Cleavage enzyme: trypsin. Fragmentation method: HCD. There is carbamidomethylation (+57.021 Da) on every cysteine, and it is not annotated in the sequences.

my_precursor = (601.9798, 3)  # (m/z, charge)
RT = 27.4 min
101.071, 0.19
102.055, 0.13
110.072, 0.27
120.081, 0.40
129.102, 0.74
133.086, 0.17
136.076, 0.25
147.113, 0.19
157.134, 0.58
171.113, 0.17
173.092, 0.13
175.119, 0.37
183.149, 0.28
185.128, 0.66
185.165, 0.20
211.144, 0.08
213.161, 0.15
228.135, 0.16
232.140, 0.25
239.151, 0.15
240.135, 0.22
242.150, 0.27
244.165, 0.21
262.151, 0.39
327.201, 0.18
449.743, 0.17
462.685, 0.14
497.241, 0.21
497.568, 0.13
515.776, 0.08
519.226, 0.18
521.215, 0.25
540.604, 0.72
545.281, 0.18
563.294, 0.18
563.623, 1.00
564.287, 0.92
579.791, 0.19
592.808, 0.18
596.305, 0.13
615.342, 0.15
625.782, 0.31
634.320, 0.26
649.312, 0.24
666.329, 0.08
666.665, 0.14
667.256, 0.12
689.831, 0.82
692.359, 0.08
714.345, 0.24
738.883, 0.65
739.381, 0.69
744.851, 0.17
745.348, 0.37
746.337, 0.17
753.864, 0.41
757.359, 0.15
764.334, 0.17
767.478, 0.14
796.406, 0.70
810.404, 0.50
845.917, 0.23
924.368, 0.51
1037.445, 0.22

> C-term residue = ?
Arginine, R.

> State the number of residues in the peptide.
15 residues in total.

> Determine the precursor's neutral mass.
The value is 1802.918 Da, the product of (m/z − 1.00728) and 3.

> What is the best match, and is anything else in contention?
LALQKNVICDKCEGR - 0.99

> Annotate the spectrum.
175.12 (y1) | 232.14 (y2) | 521.22 (y4) | 649.31 (y5) | 764.33 (y6) | 924.37 (y7) | 462.69 (y7^2+) | 1037.45 (y8) | 519.23 (y8^2+) | 625.78 (y10^2+) | 689.83 (y11^2+) | 753.86 (y12^2+) | 810.40 (y13^2+) | 540.60 (y13^3+) | 845.92 (y14^2+) | 564.29 (y14^3+) | 185.13 (b2) | 767.48 (b7) | 746.34 (y6-18) | 744.85 (y12-18^2+) | 745.35 (y12-17^2+) | 157.13 (a2) | 596.31 (prec-17^3+) | 327.20 (internal NVI) | 101.07 (immonium Q) | 102.06 (immonium E)